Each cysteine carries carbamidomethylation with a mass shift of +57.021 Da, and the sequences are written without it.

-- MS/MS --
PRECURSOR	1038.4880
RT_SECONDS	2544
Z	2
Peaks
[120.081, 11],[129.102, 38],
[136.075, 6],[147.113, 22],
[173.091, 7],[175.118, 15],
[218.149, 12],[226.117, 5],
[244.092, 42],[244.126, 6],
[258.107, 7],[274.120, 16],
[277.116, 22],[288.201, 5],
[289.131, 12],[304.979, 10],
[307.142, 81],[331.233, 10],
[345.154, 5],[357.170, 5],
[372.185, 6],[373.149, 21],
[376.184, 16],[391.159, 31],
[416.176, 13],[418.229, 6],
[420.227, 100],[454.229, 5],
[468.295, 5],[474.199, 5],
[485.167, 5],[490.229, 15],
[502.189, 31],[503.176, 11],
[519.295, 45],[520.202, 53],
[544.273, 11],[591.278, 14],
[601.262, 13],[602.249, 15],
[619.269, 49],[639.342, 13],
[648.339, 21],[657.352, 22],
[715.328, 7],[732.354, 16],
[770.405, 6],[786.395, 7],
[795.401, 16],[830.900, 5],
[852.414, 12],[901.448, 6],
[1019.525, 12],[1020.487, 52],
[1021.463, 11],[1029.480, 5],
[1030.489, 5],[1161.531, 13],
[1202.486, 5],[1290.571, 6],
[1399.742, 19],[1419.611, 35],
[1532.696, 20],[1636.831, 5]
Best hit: TAQDKIEEMEMTNSHLAK 99%
Modified residues: none
Chemical formula: C85H142N24O32S2
Monoisotopic mass: 2074.9663 Da
Intensity explained: 23%
Cleavages seen: 13 of 17
Observed mass: 2074.961 Da
Order taken from the database: T1-A2, Q3-D4, T12-S14
Ion assignments: 147.11 is y1, 218.15 is y2, 331.23 is y3, 468.30 is y4, 770.41 is y7, 901.45 is y8, 1030.49 is y9, 1161.53 is y10, 1290.57 is y11, 1419.61 is y12, 1532.70 is y13, 830.90 is y14(2+), 173.09 is b2, 416.18 is b4, 544.27 is b5, 657.35 is b6, 786.40 is b7, 129.10 is y1-H2O, 639.34 is b6-H2O, 1029.48 is p-H2O(2+)

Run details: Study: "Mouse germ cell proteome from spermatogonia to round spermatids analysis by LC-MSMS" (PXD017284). The sample is from Mus musculus. Conditions of this sample: material: male germ cells; time: round spermatids; fraction: fraction 1. Peptides were produced with trypsin as the protease. For these measurements the instrument was Q Exactive HF and fragmentation was done by HCD.